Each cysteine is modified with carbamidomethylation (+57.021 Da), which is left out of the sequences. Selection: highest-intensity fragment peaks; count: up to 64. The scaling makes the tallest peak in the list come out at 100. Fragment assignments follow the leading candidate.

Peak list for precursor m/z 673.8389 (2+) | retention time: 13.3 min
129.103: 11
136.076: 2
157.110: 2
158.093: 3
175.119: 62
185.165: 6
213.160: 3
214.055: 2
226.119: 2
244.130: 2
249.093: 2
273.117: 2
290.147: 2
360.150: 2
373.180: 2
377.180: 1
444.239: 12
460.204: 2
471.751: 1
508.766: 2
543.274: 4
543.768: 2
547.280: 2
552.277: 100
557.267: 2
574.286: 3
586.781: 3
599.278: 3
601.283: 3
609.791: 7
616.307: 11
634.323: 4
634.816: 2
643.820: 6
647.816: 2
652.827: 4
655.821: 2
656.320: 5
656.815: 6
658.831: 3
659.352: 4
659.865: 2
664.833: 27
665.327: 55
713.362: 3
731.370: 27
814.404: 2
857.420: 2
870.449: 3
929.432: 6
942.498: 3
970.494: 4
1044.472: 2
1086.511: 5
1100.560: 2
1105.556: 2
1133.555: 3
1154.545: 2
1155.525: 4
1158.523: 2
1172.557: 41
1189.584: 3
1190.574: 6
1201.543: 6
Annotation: none
Sequences that fit: unassigned

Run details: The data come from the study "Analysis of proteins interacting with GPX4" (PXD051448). This one is from Homo sapiens. Sample details: strain: A375; material: cell lysate; genotype: empty vector; extract: anti-Flag immunoprecipitation. The protease here was trypsin. Fragmentation was carried out by HCD, with LTQ Orbitrap as the instrument.